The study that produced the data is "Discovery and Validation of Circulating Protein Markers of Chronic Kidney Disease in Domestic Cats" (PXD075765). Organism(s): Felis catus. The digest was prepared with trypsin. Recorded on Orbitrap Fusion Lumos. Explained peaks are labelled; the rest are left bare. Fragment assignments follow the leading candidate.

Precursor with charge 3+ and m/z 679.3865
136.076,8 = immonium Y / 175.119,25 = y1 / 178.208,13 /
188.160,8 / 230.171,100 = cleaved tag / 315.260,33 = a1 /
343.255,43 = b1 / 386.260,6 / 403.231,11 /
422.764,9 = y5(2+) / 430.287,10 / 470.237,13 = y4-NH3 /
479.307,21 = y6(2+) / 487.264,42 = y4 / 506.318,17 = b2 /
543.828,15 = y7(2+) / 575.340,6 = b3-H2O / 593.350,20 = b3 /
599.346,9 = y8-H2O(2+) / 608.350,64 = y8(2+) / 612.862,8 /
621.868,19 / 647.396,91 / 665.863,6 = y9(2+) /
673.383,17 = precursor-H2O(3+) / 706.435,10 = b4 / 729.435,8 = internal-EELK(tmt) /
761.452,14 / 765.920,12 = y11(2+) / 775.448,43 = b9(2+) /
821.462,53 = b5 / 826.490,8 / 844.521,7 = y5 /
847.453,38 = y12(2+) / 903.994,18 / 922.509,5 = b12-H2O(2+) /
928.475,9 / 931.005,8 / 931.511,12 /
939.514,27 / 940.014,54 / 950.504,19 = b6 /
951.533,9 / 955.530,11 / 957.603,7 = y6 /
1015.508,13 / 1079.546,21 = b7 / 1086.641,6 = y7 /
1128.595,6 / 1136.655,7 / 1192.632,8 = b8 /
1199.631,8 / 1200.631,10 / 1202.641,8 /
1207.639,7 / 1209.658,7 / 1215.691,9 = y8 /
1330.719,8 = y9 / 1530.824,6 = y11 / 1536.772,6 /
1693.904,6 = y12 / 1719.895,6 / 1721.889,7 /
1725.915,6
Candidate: (tmt)-IYSLDEELK(tmt)PSQR, probability 99%
Modifications: a TMT 6/10/11-plex tag on the N-terminus and a TMT 6/10/11-plex tag on K9
Precursor error: +1.0 ppm
Matched intensity: 63%
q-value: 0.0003
Source protein: Anaphylatoxin-like domain-containing protein (A0ABI7X0R5)
Organism: Felis catus